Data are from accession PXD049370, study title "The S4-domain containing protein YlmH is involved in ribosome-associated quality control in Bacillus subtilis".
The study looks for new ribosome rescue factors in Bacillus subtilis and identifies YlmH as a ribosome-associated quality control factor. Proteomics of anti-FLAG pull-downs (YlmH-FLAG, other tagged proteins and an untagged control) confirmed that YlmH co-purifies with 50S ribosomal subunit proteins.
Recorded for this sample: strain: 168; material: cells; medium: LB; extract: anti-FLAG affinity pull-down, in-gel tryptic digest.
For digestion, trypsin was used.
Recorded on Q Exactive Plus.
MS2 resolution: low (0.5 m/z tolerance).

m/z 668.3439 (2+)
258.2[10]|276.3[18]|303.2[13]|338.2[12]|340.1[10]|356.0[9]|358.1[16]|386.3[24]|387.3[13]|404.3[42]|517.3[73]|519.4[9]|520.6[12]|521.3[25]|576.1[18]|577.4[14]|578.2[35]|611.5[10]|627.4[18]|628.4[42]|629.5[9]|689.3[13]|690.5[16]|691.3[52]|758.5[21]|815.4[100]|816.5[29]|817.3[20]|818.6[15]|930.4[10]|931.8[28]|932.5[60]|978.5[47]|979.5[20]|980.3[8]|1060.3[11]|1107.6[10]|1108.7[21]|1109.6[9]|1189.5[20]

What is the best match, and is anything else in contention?
IIEAAMESSKEK (very high, 99%)

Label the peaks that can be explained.
b9 at 932.5, y3 at 404.3, y5 at 578.2, y3-H2O at 386.3, b7 at 758.5, b11 at 1189.5, y2 at 276.3, y6-H2O at 689.3, b3-H2O at 338.2, y2-H2O at 258.2, b3 at 356.0

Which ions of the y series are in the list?
y2, y3 and y5.

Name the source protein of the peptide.
scyllo-inositol 2-dehydrogenase (NADP(+)) IolW (iolW, O32223), residues 340 to 351.

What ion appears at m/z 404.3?
The ion y3 gives the peak at m/z 404.3; it corresponds to the last 3 residues (KEK), charge 1+.

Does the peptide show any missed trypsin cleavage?
missed=1; after K10.